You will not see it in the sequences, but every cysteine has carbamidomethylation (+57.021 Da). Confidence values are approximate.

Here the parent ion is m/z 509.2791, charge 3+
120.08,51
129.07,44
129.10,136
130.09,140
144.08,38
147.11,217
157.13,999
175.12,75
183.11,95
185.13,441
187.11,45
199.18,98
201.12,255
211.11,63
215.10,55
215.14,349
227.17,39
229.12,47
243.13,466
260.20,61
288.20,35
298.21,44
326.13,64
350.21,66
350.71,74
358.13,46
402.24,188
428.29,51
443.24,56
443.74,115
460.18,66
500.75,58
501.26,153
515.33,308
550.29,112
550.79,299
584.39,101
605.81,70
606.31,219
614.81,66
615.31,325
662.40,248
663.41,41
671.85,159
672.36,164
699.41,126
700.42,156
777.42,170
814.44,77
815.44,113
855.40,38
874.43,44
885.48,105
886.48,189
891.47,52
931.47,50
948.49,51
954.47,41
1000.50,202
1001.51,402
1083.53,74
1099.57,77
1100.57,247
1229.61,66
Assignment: ALIEVDADDRPALK - near certain
Monoisotopic mass: 1524.8148 Da
Share of listed intensity explained: 35%
Bonds covered: 11 of 13
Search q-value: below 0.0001
Protein match: Small ribosomal subunit protein uS9 (rpsI, A0A9R0U647)
Location: 143-156
Organism: Amycolatopsis mediterranei
Neutral mass: 1524.815 Da
Residues the ladder does not order: A1-L2, P11-A12
Annotated peaks: 129.10 = y1-H2O; 130.09 = y1-NH3; 147.11 = y1; 157.13 = a2; 185.13 = b2; 260.20 = y2; 298.21 = b3; 350.21 = y6++; 428.29 = y4; 443.24 = y8++; 500.75 = y9++; 550.29 = y10++; 584.39 = y5; 605.81 = y11-H2O++; 614.81 = y11++; 699.41 = y6; 814.44 = y7; 885.48 = y8; 1000.50 = y9; 1099.57 = y10

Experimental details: The biological source of the sample is Amycolatopsis mediterranei S699. Experimental condition: material: cells. Peptides were produced with trypsin as the protease. Instrument of acquisition: Q Exactive.